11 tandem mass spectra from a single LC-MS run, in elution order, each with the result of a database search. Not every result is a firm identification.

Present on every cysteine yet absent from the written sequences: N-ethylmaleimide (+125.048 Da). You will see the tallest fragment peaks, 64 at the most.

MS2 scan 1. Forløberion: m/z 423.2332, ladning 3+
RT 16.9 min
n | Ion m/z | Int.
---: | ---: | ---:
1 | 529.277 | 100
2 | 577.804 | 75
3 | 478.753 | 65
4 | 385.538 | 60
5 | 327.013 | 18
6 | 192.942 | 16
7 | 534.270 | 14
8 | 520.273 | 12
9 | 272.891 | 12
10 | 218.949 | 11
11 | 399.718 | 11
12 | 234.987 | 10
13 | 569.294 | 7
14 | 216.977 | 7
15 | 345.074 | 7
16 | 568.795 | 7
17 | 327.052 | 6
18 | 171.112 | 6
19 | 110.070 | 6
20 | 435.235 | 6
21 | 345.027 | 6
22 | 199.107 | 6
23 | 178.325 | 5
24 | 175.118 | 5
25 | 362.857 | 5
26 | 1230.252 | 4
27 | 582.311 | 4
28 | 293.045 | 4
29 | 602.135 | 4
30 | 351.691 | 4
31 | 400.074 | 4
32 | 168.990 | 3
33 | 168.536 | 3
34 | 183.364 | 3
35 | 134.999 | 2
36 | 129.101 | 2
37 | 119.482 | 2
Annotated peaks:
ion	m/z
y1	175.118
y8²⁺	399.718
y9²⁺	435.235
y10²⁺	478.753
y11²⁺	529.277
y12²⁺	577.804
y12³⁺	385.538
y6-NH3	582.311
y11-H2O²⁺	520.273
y12-H2O²⁺	568.795
y12-NH3²⁺	569.294
int PT-CO	171.112
int PT	199.107
ID: IPTSAAQGGPGRR (very high)
Modified residues: none | Calculated monoisotopic mass: 1266.6793 Da | Matched intensity: 69%

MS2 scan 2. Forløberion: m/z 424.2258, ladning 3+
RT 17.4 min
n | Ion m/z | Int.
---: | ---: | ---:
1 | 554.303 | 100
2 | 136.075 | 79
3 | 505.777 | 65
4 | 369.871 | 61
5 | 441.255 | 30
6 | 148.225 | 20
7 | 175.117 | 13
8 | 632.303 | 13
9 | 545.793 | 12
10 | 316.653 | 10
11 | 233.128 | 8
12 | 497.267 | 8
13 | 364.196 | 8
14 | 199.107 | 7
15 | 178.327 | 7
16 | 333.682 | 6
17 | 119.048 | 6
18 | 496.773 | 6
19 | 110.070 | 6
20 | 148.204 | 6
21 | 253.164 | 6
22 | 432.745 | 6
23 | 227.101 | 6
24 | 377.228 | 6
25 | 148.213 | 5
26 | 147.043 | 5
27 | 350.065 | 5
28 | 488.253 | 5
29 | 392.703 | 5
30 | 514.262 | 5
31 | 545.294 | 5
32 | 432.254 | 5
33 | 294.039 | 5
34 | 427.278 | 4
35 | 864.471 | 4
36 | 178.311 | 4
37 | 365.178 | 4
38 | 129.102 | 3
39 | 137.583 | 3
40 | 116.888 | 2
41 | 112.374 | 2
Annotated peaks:
ion	m/z
y1	175.117
y6²⁺	377.228
y7²⁺	441.255
y8²⁺	505.777
y9²⁺	554.303
y9³⁺	369.871
y3-NH3	427.278
y7-NH3	864.471
y7-H2O²⁺	432.254
y7-NH3²⁺	432.745
y8-H2O²⁺	496.773
y8-NH3²⁺	497.267
y9-H2O²⁺	545.294
y9-NH3²⁺	545.793
a2	233.128
int PE-CO	199.107
int PE	227.101
immonium H	110.070
immonium Y	136.075
ID: YPEQTAHLRR (high)
Modified residues: none | Calculated monoisotopic mass: 1269.6578 Da | Matched intensity: 76%

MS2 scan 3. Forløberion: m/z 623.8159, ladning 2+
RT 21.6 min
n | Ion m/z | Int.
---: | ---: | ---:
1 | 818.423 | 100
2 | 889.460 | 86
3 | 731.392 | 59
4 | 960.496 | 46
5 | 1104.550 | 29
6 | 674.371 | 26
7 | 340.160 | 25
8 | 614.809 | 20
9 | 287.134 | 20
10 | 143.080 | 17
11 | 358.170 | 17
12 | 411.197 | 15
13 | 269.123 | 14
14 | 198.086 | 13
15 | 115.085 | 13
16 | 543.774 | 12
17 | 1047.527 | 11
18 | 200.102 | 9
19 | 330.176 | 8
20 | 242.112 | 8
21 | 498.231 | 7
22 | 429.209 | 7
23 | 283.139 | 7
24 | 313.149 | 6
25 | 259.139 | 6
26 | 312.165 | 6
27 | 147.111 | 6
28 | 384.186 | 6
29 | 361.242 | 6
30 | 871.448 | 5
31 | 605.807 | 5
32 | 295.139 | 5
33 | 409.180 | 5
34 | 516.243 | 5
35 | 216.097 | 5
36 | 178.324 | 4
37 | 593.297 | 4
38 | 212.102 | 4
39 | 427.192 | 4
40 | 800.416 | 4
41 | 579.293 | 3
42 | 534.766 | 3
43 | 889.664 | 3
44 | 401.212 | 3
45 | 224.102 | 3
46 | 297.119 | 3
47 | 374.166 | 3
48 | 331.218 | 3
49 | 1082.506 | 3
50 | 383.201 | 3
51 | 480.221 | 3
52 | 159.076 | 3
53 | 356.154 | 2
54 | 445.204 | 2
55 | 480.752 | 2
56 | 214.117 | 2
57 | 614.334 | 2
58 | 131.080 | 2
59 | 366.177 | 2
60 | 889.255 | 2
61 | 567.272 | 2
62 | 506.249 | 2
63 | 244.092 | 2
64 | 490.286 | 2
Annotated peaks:
ion	m/z
y1	147.111
y3	361.242
y4	490.286
y6	674.371
y7	731.392
y8	818.423
y9	889.460
y10	960.496
y10²⁺	480.752
y11	1047.527
y12	1104.550
b2	143.080
b3	200.102
b4	287.134
b5	358.170
b6	429.209
b7	516.243
y8-H2O	800.416
y9-H2O	871.448
y12-H2O²⁺	543.774
y13-H2O²⁺	579.293
b4-H2O	269.123
b5-H2O	340.160
b6-H2O	411.197
b7-H2O	498.231
b13-H2O	1082.506
a2	115.085
a4	259.139
a5	330.176
a6	401.212
p-H2O²⁺	614.809
int SA-CO	131.080
int SA	159.076
int AGS-H2O	198.086
int AGS	216.097
int SGP-H2O	224.102
int SGP	242.112
int ASGP	313.149
ID: AAGSAASGPSETIK (very high)
Modified residues: none | Calculated monoisotopic mass: 1245.6201 Da | Matched intensity: 87%

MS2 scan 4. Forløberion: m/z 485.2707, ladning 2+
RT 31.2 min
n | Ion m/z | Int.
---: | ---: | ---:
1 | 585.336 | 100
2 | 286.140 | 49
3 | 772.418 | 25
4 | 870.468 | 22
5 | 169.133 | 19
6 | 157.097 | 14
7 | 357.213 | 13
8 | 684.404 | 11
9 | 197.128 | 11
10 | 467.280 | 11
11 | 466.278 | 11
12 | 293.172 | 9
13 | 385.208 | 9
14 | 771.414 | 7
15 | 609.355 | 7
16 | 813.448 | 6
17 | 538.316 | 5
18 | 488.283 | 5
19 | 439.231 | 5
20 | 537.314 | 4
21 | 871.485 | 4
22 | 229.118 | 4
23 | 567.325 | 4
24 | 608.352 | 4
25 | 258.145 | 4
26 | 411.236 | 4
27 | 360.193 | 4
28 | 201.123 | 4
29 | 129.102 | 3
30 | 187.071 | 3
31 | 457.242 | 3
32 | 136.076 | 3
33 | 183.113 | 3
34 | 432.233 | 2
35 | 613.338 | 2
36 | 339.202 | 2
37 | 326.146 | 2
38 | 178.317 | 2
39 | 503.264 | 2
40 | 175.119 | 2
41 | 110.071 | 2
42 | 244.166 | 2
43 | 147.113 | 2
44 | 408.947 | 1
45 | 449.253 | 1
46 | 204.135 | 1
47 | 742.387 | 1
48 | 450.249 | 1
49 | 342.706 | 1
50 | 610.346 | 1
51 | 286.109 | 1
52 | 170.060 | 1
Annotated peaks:
ion	m/z
y1	147.113
y6	488.283
y7	585.336
y7²⁺	293.172
y8	684.404
y8²⁺	342.706
y9	813.448
y10	870.468
b2	157.097
b3	286.140
b4	385.208
y4-NH3	357.213
a2	129.102
a3	258.145
int VP-CO	169.133
int GE	187.071
int VP	197.128
int EV-CO	201.123
int EV	229.118
int PGGGG	326.146
int PGGGGL	439.231
ID: VGEVPGGGGLK (very high)
Modified residues: none | Calculated monoisotopic mass: 968.5291 Da | Matched intensity: 70%

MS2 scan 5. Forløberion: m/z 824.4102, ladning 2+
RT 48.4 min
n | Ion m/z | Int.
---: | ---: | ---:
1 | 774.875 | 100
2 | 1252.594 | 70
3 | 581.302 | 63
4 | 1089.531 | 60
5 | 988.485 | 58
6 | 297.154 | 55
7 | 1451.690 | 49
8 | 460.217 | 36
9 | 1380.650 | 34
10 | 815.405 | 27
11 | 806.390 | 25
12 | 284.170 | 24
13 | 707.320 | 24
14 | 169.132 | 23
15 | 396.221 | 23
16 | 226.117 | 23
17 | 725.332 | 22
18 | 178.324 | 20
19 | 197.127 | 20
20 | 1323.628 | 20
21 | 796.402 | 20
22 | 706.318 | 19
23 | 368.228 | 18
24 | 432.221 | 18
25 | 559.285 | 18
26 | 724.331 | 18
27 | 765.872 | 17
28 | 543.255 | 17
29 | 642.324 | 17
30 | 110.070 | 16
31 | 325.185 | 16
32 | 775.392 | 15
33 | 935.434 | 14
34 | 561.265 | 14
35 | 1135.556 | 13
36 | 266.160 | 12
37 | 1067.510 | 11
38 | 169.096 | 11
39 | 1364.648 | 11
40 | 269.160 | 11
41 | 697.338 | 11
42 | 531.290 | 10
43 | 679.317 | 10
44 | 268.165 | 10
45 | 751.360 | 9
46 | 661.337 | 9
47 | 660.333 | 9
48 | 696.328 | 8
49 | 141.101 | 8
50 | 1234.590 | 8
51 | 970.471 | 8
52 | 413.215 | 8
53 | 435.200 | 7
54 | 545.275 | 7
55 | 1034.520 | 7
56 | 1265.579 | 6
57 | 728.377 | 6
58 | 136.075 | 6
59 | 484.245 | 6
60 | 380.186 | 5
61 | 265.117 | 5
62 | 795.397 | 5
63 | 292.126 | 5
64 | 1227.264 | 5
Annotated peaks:
ion	m/z
y2	284.170
y3	413.215
y4	484.245
y5	581.302
y6	728.377
y8	988.485
y9	1089.531
y9²⁺	545.275
y10	1252.594
y11	1323.628
y12	1380.650
y13	1451.690
y14²⁺	774.875
b2	197.127
b3	268.165
b4	325.185
b5	396.221
b6	559.285
b7	660.333
b10	1067.510
b13	1364.648
b14²⁺	751.360
y2-H2O	266.160
y8-H2O	970.471
y10-H2O	1234.590
y14-H2O²⁺	765.872
b7-H2O	642.324
a2	169.132
a5	368.228
a6	531.290
p-H2O²⁺	815.405
int PA-CO	141.101
int PA	169.096
int PAG	226.117
int YT	265.117
int GAY	292.126
int PAGA	297.154
int PAEH	435.200
int PAGAY	460.217
int PAGAYT	561.265
int PFPAEH	679.317
immonium H	110.070
immonium Y	136.075
ID: VPAGAYTYPFPAEHK (high)
Modified residues: none | Calculated monoisotopic mass: 1646.8093 Da | Matched intensity: 77%

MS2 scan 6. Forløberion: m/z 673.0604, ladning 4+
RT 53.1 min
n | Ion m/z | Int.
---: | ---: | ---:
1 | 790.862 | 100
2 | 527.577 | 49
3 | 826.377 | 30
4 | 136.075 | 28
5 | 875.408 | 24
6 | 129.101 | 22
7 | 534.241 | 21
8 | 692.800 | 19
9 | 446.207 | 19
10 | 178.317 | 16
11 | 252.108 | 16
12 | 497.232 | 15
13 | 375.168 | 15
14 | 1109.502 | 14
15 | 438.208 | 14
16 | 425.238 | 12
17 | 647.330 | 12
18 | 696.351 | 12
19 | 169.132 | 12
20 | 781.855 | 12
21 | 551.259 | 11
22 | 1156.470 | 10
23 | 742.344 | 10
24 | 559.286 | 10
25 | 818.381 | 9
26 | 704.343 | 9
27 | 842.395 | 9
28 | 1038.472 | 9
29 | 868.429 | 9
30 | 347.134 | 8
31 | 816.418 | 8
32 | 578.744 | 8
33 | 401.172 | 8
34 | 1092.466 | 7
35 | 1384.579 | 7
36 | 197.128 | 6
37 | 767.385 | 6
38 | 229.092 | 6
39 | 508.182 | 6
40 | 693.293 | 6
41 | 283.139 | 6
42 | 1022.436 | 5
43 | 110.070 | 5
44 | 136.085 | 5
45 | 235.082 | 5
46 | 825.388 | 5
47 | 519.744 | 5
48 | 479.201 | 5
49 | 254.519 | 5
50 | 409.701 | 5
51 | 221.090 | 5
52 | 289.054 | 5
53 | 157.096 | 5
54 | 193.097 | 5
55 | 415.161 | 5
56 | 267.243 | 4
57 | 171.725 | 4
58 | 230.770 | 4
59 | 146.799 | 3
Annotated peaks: no ion series assigned
ID: not identified

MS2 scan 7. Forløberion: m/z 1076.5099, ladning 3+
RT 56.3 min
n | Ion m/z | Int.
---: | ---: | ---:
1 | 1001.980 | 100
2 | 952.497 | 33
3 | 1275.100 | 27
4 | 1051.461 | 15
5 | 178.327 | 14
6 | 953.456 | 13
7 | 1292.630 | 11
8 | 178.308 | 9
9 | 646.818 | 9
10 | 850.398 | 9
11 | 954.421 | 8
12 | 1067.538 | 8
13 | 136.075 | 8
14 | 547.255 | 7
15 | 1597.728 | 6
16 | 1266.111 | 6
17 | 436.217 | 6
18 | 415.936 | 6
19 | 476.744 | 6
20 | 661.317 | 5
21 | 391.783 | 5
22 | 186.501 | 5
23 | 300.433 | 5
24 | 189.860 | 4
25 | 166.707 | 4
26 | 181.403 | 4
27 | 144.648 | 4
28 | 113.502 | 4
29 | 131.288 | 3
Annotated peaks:
ion	m/z
y9	952.497
y9²⁺	476.744
y12	1292.630
y12²⁺	646.818
y19²⁺	953.456
y20²⁺	1001.980
y25²⁺	1275.100
y25-H2O²⁺	1266.111
b6-H2O	661.317
immonium Y	136.075
ID: YLDSSLPSSFQPPPSSSSAPQDPHAATATQR (low)

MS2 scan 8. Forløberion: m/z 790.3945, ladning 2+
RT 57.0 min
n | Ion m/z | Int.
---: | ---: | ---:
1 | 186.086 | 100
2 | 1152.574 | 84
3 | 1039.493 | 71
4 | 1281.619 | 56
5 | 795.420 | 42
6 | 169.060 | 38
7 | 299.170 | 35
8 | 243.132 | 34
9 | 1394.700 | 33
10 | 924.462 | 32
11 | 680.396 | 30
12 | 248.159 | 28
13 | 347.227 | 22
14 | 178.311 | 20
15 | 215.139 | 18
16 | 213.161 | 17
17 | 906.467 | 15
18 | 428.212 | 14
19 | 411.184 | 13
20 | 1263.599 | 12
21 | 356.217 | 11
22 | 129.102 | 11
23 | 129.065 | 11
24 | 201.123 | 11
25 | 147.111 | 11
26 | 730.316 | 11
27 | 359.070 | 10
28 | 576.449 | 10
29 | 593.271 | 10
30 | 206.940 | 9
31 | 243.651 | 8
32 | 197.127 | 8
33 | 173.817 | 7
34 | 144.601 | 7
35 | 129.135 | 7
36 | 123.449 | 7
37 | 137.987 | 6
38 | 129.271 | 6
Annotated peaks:
ion	m/z
y9	1039.493
y10	1152.574
y11	1281.619
b2	129.065
b4	299.170
b5	428.212
y11-H2O	1263.599
ID: GAAVELKTEEEGSFL (moderate)

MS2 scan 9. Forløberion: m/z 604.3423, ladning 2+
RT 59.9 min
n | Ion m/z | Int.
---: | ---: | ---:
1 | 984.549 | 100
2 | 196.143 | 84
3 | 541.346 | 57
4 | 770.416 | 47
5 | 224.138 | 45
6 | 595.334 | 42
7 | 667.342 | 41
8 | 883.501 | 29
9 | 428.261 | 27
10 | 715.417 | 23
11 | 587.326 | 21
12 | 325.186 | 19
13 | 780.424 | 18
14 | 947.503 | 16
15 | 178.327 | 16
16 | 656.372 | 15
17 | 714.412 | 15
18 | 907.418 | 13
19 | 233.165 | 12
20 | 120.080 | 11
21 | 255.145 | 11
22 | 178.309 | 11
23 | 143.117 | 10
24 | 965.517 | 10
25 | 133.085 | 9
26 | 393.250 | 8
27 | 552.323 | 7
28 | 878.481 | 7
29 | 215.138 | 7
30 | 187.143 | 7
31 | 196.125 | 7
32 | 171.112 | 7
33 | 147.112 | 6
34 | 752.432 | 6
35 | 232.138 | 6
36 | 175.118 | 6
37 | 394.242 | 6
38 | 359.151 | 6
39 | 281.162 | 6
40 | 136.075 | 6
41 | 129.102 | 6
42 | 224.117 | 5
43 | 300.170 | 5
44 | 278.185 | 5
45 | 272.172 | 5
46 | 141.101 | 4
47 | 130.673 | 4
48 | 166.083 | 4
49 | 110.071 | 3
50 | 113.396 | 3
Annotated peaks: no ion series assigned
ID: unassigned

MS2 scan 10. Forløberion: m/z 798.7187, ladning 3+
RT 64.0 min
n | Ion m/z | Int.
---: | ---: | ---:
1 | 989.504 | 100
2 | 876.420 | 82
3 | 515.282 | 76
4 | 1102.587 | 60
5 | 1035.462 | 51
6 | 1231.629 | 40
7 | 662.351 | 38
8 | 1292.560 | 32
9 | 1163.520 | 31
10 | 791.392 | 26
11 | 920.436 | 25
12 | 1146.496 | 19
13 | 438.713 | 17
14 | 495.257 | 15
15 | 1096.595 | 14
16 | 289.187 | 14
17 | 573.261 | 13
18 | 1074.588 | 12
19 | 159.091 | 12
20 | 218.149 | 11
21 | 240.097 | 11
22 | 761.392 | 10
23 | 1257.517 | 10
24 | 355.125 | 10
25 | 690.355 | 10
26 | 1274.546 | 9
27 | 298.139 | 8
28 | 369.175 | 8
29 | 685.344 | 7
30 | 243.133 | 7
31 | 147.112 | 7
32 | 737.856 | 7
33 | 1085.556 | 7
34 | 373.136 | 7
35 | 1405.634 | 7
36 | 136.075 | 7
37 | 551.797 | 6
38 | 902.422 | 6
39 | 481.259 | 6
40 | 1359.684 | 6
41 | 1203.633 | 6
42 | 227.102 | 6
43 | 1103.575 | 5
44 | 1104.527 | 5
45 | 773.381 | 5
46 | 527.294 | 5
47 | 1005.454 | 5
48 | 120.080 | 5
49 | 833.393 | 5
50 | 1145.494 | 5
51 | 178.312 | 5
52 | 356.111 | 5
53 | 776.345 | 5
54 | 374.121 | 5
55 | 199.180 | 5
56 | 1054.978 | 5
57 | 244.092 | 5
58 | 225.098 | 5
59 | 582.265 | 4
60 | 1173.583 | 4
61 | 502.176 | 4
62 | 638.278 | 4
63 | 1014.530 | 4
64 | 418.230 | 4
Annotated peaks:
ion	m/z
y1	147.112
y2	218.149
y3	289.187
y4	418.230
y5	515.282
y6	662.351
y7	791.392
y8	920.436
y9	1035.462
y10	1163.520
y10²⁺	582.265
y11	1292.560
y12	1405.634
b4	527.294
b5	690.355
b6	761.392
b7	876.420
b7²⁺	438.713
b8	989.504
b8²⁺	495.257
b9	1102.587
b9²⁺	551.797
b10	1231.629
b11	1359.684
b12²⁺	737.856
y7-H2O	773.381
y8-H2O	902.422
y10-NH3	1146.496
y10-H2O²⁺	573.261
y11-H2O	1274.546
y11-NH3²⁺	638.278
b9-NH3	1085.556
a9	1074.588
a10	1203.633
int PE	227.102
int LE	243.133
int QD	244.092
int PEA	298.139
int EQD-H2O	355.125
int DEE-H2O	356.111
int PEAA	369.175
int EQD	373.136
int DEE	374.121
int EQDE	502.176
immonium F	120.080
immonium Y	136.075
ID: LREQYADLLEQDEEFPEAAK (very high)
Modified residues: none | Calculated monoisotopic mass: 2393.1387 Da | Matched intensity: 88%

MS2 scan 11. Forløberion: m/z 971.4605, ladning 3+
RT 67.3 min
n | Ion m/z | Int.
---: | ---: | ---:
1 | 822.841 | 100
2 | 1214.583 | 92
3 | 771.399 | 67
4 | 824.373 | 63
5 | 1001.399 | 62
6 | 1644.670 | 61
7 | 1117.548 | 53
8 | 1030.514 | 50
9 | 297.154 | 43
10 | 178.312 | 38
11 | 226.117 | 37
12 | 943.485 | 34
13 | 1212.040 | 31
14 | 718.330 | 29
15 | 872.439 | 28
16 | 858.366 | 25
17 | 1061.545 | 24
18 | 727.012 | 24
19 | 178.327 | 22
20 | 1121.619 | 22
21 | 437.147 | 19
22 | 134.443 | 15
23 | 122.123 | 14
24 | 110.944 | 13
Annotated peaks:
ion	m/z
y7	771.399
y8	872.439
y9	943.485
y10	1030.514
y11	1117.548
b10	1214.583
ID: SRQPQDM[Oxidation]LLEPSYSFSSATPDELAAR (low)

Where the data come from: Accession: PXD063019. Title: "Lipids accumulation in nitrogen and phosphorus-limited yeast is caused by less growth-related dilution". Organisms in this study: Yarrowia lipolytica and Rhodotorula toruloides. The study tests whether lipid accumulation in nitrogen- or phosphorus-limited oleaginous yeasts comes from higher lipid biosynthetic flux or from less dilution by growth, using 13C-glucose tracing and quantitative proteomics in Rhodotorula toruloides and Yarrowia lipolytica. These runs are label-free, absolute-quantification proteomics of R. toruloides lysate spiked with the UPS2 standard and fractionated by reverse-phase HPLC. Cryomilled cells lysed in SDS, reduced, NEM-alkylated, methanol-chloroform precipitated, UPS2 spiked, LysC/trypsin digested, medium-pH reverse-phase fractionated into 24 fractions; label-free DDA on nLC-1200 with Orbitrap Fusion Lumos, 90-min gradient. The sample: strain: IFO0880; material: cells; method: label-free data-dependent acquisition, Orbitrap Fusion Lumos. The proteins had been digested by trypsin. For these spectra the fragmentation method was HCD.